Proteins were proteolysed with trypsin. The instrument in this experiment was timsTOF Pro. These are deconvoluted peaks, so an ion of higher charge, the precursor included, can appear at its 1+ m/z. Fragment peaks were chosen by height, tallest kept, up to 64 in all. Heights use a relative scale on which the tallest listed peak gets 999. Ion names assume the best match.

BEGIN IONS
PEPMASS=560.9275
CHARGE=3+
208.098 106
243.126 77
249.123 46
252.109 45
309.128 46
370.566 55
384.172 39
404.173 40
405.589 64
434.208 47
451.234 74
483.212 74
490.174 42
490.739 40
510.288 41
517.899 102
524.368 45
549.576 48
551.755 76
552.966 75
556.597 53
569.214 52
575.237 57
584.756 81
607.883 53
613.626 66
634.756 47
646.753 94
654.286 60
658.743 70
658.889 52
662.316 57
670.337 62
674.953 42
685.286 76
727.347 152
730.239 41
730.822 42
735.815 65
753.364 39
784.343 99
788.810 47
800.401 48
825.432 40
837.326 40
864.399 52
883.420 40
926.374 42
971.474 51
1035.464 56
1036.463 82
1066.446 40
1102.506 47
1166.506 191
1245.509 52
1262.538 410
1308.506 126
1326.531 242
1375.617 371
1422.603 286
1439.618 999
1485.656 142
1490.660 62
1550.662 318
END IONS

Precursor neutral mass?
Take the m/z, subtract 1.00728, multiply what remains by 3, and you get 1679.761 Da.

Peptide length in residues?
Number of residues: 13.

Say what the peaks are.
252.11 = int NH, 309.13 = int GNH, 575.24 = y9-NH3++, 727.35 = y5, 784.34 = y12++, 800.40 = y6-CH4SO, 864.40 = y6, 1035.46 = y8, 1066.45 = b9-NH3, 1102.51 = y9-CH4SO, 1166.51 = y9, 1262.54 = y10-CH4SO, 1326.53 = y10, 1375.62 = y11-CH4SO, 1422.60 = y11-NH3, 1439.62 = y11, 1550.66 = y12-NH3

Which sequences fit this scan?
LQLC(+57.02)MGNHELYM(+15.99)R
Conf.: 99%
Lower-ranked matches: none in contention

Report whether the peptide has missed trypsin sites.
Missed sites: 0.

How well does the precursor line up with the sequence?
Error +1.5 ppm vs. calculated m/z 560.9267.